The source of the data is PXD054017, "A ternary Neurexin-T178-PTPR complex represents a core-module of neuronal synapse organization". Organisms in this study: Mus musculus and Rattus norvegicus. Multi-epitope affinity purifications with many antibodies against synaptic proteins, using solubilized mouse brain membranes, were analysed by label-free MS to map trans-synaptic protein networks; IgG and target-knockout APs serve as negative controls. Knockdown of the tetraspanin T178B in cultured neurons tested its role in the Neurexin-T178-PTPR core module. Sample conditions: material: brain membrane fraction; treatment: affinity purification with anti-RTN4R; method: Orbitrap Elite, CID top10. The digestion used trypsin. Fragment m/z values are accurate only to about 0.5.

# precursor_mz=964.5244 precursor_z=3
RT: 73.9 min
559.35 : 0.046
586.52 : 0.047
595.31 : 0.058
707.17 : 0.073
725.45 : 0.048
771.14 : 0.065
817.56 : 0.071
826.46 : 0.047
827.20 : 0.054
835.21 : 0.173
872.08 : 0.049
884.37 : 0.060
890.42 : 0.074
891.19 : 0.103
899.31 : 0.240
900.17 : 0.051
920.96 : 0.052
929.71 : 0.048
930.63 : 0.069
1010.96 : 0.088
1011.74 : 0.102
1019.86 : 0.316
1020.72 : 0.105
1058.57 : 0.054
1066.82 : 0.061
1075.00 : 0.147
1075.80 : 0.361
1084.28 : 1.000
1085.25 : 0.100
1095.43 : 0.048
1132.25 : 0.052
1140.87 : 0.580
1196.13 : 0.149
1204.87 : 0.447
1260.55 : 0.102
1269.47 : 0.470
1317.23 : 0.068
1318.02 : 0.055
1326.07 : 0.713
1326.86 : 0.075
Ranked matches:
1. LQLEQIQQLQQQLQ[Deamidated]LQLEEQKQR - 0.20
2. LQLEQIQQLQQ[Deamidated]QLQLQLEEQKQR - 0.15
3. LQLEQIQQLQQQ[Deamidated]LQLQLEEQKQR - 0.15
4. LQLEQIQQLQ[Deamidated]QQLQLQLEEQKQR - 0.15
5. none of these - 0.35
The fragments leave the site open.
Annotation, assuming the first:
559.35 : 0.046 y4
586.52 : 0.047 y9++
595.31 : 0.058 b5-NH3
707.17 : 0.073 ?
725.45 : 0.048 b6
771.14 : 0.065 ?
817.56 : 0.071 y6
826.46 : 0.047 y13-H2O++
827.20 : 0.054 ?
835.21 : 0.173 ?
872.08 : 0.049 ?
884.37 : 0.060 y21+++
890.42 : 0.074 y14-H2O++
891.19 : 0.103 ?
899.31 : 0.240 y14++
900.17 : 0.051 ?
920.96 : 0.052 ?
929.71 : 0.048 ?
930.63 : 0.069 y7
1010.96 : 0.088 y16-H2O++
1011.74 : 0.102 ?
1019.86 : 0.316 y16++
1020.72 : 0.105 ?
1058.57 : 0.054 y8
1066.82 : 0.061 ?
1075.00 : 0.147 y17-H2O++
1075.80 : 0.361 ?
1084.28 : 1.000 y17++
1085.25 : 0.100 ?
1095.43 : 0.048 ?
1132.25 : 0.052 ?
1140.87 : 0.580 y18++
1196.13 : 0.149 y19-NH3++ or y19-H2O++
1204.87 : 0.447 y19++
1260.55 : 0.102 y20-H2O++ or y20-NH3++
1269.47 : 0.470 y20++
1317.23 : 0.068 ?
1318.02 : 0.055 ?
1326.07 : 0.713 y21++
1326.86 : 0.075 ?